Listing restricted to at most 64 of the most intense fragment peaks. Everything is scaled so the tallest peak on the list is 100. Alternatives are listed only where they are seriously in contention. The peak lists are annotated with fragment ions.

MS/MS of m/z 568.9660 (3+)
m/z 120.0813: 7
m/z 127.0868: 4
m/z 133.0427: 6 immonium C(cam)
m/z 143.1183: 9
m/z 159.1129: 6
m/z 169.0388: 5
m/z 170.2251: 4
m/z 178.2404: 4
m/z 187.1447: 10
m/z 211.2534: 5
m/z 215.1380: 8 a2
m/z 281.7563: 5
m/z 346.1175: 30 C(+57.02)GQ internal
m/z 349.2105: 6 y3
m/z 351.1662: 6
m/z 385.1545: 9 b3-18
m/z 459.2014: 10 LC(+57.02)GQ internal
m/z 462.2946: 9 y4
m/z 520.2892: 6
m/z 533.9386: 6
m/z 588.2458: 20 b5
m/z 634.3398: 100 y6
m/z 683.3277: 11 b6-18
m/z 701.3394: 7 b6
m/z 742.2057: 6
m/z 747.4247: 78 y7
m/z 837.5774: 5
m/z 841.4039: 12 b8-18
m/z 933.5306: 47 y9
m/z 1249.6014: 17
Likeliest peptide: ELC(+57.02)GQIASVIGDLTTK 90%
PTMs: carbamidomethylation on C3 | Calculated mass: 1703.8764 Da | Precursor mass error: -0.1 ppm | Matched intensity: 77% | Bonds covered: 7 of 15 | Protein match: RNA helicase (LOC113498669, A0A7E5W1T2) | Protein positions: 91-106 | Order taken from the database: E1-Q5, S8-V9, G11-D12, T14-K16

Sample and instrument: The study's record names Spodoptera frugiperda and Trichoplusia ni. The enzyme used for digestion was trypsin. Processing: isotope clusters collapsed and converted to charge 1; other peaks left as measured.